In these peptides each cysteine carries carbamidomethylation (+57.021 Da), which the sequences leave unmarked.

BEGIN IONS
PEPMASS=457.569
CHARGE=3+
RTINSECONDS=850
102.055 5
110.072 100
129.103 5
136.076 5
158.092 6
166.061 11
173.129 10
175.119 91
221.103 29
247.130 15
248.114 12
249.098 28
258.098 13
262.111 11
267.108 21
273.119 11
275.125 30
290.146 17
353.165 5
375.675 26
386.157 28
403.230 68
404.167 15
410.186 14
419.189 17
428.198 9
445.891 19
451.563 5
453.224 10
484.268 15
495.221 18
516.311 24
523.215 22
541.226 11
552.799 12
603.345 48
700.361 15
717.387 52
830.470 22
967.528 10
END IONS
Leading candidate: EHHHLNSLIDR (near certain, 99%)
Modified residues: none; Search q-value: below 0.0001; Residues whose order the peaks leave open: E1-H2
Fragment matches: 102.055: a1 | 110.072: imm. H | 158.092: y1-NH3 | 175.119: y1 | 247.130: HH-CO internal | 249.098: b2-H2O | 262.111: b4-H2O^2+ | 267.108: b2 | 273.119: y2-NH3 | 275.125: HH internal | 290.146: y2 | 375.675: b6-H2O^2+ | 386.157: b3-H2O | 403.230: y3 | 404.167: b3 | 419.189: b7-H2O^2+ | 428.198: b7^2+ | 451.563: p-H2O^3+ | 484.268: y8^2+ | 516.311: y4 | 523.215: b4-H2O | 541.226: b4 | 552.799: y9^2+ | 603.345: y5 | 700.361: y6-NH3 | 717.387: y6 | 830.470: y7 | 967.528: y8

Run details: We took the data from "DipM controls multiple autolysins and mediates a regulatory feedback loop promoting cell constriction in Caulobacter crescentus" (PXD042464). The specimen is from Caulobacter vibrioides. Proteins were subjected to digestion with trypsin. Instrument and fragmentation method: Q Exactive Plus, HCD.